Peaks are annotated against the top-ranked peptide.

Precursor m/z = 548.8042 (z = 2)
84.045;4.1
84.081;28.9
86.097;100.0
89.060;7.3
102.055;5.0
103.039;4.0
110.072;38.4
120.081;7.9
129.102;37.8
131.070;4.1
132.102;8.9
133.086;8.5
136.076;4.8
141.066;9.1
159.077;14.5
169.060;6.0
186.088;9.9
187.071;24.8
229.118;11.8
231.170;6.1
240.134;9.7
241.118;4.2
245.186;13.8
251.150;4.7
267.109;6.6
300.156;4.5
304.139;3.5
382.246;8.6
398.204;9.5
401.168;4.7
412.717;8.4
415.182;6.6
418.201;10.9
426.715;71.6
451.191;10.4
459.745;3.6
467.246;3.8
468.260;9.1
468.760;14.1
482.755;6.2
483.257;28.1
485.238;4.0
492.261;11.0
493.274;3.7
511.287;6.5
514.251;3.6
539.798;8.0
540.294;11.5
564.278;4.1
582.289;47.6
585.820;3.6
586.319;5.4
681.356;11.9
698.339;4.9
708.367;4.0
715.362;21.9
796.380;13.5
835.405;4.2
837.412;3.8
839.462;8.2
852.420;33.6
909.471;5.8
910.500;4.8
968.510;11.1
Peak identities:
| m/z | ion |
|---|---|
| 84.045 | imm. E-H2O |
| 84.081 | imm. K-NH3 |
| 86.097 | imm. L/I |
| 102.055 | imm. E |
| 110.072 | imm. H |
| 132.102 | y1 |
| 240.134 | b2-H2O |
| 241.118 | b2-NH3 |
| 245.186 | y2 |
| 251.150 | int. HL |
| 267.109 | int. EH |
| 382.246 | y3 |
| 418.201 | b7-NH3++ |
| 426.715 | b7++ |
| 483.257 | b8++ |
| 493.274 | y4-H2O |
| 511.287 | y4 |
| 539.798 | parent-H2O++ |
| 540.294 | parent-NH3++ |
| 586.319 | b5 |
| 698.339 | b6-NH3 |
| 715.362 | b6 |
| 839.462 | y7 |
| 852.420 | b7 |
| 968.510 | y8 |
Possible identities:
#1 KENTIEHLL	almost certain
Error: +1.3 ppm
Explained intensity: 56%
Order not shown by the fragments: N3-I5

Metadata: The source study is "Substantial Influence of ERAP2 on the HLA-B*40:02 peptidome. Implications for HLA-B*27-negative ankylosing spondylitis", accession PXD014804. Organism(s): Homo sapiens. Proteolytic digestion was not part of the sample preparation. MS2 spectra: HCD, acquired on Q Exactive.